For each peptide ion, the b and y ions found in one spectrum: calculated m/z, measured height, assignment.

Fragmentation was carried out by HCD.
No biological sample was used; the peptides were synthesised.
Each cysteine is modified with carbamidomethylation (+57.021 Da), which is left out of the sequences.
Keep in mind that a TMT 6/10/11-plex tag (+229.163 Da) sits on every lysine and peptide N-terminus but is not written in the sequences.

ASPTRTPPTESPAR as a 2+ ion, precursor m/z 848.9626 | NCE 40
175.119   999 "y(1)+"
301.207   450 "b(1)+"
343.209   290 "y(3)+"
388.239   609 "b(2)+"
430.241   919 "y(4)+"
586.340   90 "b(4)+"
634.346   170 "b(10)++"
742.441   150 "b(5)+"
761.907   120 "b(13)++"
854.437   629 "y(8)+"
955.484   170 "y(9)+"
1267.684   280 "b(10)+"
1354.716   120 "b(11)+"

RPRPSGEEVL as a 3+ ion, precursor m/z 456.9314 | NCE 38
132.102   190 "y(1)+"
193.639   10 "b(1)++"
231.170   30 "y(2)+"
320.216   20 "b(3)++"
386.271   40 "b(1)+"
440.769   40 "b(6)++"
505.291   420 "b(7)++"
569.812   999 "b(8)++"
619.346   50 "b(9)++"
639.425   10 "b(3)+"

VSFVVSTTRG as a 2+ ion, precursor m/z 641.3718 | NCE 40
232.140   80 "y(2)+"
329.239   519 "b(1)+"
333.188   120 "y(3)+"
416.271   350 "b(2)+"
434.236   110 "y(4)+"
521.268   130 "y(5)+"
563.339   739 "b(3)+"
603.856   120 "b(9)++"
620.336   180 "y(6)+"
662.407   999 "b(4)+"
719.405   140 "y(7)+"
761.476   340 "b(5)+"
848.508   140 "b(6)+"
866.473   150 "y(8)+"
953.505   579 "y(9)+"

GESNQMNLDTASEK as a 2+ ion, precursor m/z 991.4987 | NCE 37
287.192   190 "b(1)+"
376.276   869 "y(1)+"
416.234   519 "b(2)+"
503.266   260 "b(3)+"
505.318   330 "y(2)+"
592.350   589 "y(3)+"
617.309   500 "b(4)+"
663.387   350 "y(4)+"
745.368   789 "b(5)+"
764.435   999 "y(5)+"
848.406   180 "y(13)++"
876.408   450 "b(6)+"
879.462   440 "y(6)+"
990.451   609 "b(7)+"
992.546   240 "y(7)+"
1103.535   230 "b(8)+"
1106.589   320 "y(8)+"
1218.562   729 "b(9)+"
1237.630   240 "y(9)+"
1319.610   140 "b(10)+"
1365.688   60 "y(10)+"
1390.647   130 "b(11)+"
1477.679   60 "b(12)+"
1479.731   60 "y(11)+"
1566.763   70 "y(12)+"
1606.722   90 "b(13)+"

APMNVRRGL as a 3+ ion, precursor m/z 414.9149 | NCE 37
132.102   20 "y(1)+"
189.123   10 "y(2)+"
300.701   20 "y(5)++"
301.207   999 "b(1)+"
345.224   50 "y(3)+"
398.260   60 "b(2)+"
423.242   10 "y(7)++"
449.760   20 "b(6)++"
471.769   160 "y(8)++"
529.301   130 "b(3)+"
643.344   50 "b(4)+"

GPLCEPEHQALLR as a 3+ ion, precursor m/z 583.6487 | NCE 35
175.119   320 "y(1)+"
287.192   190 "b(1)+"
288.203   70 "y(2)+"
369.224   579 "y(6)++"
384.244   80 "b(2)+"
401.287   90 "y(3)+"
433.746   40 "y(7)++"
472.324   480 "y(4)+"
482.272   430 "y(8)++"
497.328   839 "b(3)+"
575.282   160 "b(8)++"
600.383   749 "y(5)+"
639.311   160 "b(9)++"
657.359   519 "b(4)+"
674.829   180 "b(10)++"
731.372   70 "b(11)++"
731.877   80 "y(12)++"
737.442   589 "y(6)+"
786.402   939 "b(5)+"
787.914   30 "b(12)++"
866.484   250 "y(7)+"
883.455   40 "b(6)+"
963.537   999 "y(8)+"
1012.497   430 "b(7)+"
1092.580   100 "y(9)+"
1252.610   50 "y(10)+"

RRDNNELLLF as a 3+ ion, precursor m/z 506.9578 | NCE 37
166.086   260 "y(1)+"
271.690   10 "b(2)++"
279.170   50 "y(2)+"
329.203   30 "b(3)++"
386.271   10 "b(1)+"
443.246   80 "b(5)++"
507.768   999 "b(6)++"
564.310   759 "b(7)++"
620.852   509 "b(8)++"
657.399   20 "b(3)+"
677.394   60 "b(9)++"
1127.612   10 "b(7)+"
1240.696   10 "b(8)+"

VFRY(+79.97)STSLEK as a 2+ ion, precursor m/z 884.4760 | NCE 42
329.239   819 "b(1)+"
376.276   999 "y(1)+"
476.307   300 "b(2)+"
505.318   280 "y(2)+"
618.402   90 "y(3)+"
632.408   220 "b(3)+"
705.434   150 "y(4)+"
720.360   40 "y(9)++"
806.482   90 "y(5)+"
875.438   60 "b(4)+"
893.514   90 "y(6)+"
1136.544   60 "y(7)+"
1392.676   100 "b(9)+"

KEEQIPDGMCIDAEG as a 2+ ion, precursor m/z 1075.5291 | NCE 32
205.082   30 "y(2)+"
276.119   20 "y(3)+"
391.146   20 "y(4)+"
504.230   10 "y(5)+"
587.428   200 "b(1)+"
649.871   999 "b(7)++"
664.261   20 "y(6)+"
678.382   390 "b(8)++"
716.471   150 "b(2)+"
743.902   280 "b(9)++"
823.918   380 "b(10)++"
845.513   280 "b(3)+"
880.460   70 "b(11)++"
937.973   350 "b(12)++"
973.572   919 "b(4)+"
1038.013   40 "b(14)++"
1064.402   130 "y(10)+"
1086.656   819 "b(5)+"
1298.736   120 "b(7)+"
1355.757   60 "b(8)+"
1486.798   50 "b(9)+"

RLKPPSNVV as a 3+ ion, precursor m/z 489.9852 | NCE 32
118.086   154 "y(1)+"
217.155   77 "y(2)+"
428.810   230 "b(3)++"
569.379   77 "b(6)++"
626.401   999 "b(7)++"
675.935   154 "b(8)++"

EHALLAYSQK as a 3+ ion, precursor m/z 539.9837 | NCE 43
248.639   809 "b(2)++"
284.158   999 "b(3)++"
340.700   579 "b(4)++"
359.213   240 "b(1)+"
376.276   549 "y(1)+"
397.242   130 "b(5)++"
432.761   20 "b(6)++"
496.272   769 "b(2)+"
504.334   250 "y(2)+"
567.309   989 "b(3)+"
591.366   490 "y(3)+"
680.393   360 "b(4)+"
754.430   160 "y(4)+"
793.477   80 "b(5)+"
825.467   100 "y(5)+"
864.514   30 "b(6)+"
938.551   20 "y(6)+"

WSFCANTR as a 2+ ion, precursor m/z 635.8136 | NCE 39
175.119   999 "y(1)+"
276.167   150 "y(2)+"
390.210   60 "y(3)+"
416.250   420 "b(1)+"
461.247   150 "y(4)+"
503.282   460 "b(2)+"
621.277   130 "y(5)+"
650.350   430 "b(3)+"
768.346   170 "y(6)+"
810.381   519 "b(4)+"
855.378   589 "y(7)+"
881.418   260 "b(5)+"
995.461   210 "b(6)+"

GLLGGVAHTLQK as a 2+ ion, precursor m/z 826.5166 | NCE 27
376.276   909 "y(1)+"
400.276   649 "b(2)+"
504.334   549 "y(2)+"
513.360   729 "b(3)+"
570.381   210 "b(4)+"
617.418   320 "y(3)+"
627.403   360 "b(5)+"
718.466   809 "y(4)+"
726.471   619 "b(6)+"
797.508   699 "b(7)+"
855.525   999 "y(5)+"
926.562   719 "y(6)+"
934.567   559 "b(8)+"
1035.615   240 "b(9)+"
1082.652   200 "y(8)+"
1139.673   629 "y(9)+"
1148.699   280 "b(10)+"
1252.757   290 "y(10)+"
1276.757   170 "b(11)+"

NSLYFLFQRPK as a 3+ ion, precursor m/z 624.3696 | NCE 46
237.168   30 "y(2)++"
344.213   280 "b(1)+"
376.276   300 "y(1)+"
379.248   20 "y(4)++"
431.245   559 "b(2)+"
452.782   20 "y(5)++"
473.328   999 "y(2)+"
509.324   20 "y(6)++"
544.329   809 "b(3)+"
582.858   30 "y(7)++"
629.430   30 "y(3)+"
664.390   40 "y(8)++"
699.890   10 "b(9)++"
707.393   919 "b(4)+"
720.932   10 "y(9)++"
748.417   20 "b(10)++"
757.488   40 "y(4)+"
764.448   20 "y(10)++"
854.461   470 "b(5)+"
904.557   110 "y(5)+"
967.545   140 "b(6)+"
1017.641   110 "y(6)+"
1114.613   30 "b(7)+"
1164.709   140 "y(7)+"
1242.672   20 "b(8)+"
1327.772   120 "y(8)+"
1440.856   20 "y(9)+"
1527.889   20 "y(10)+"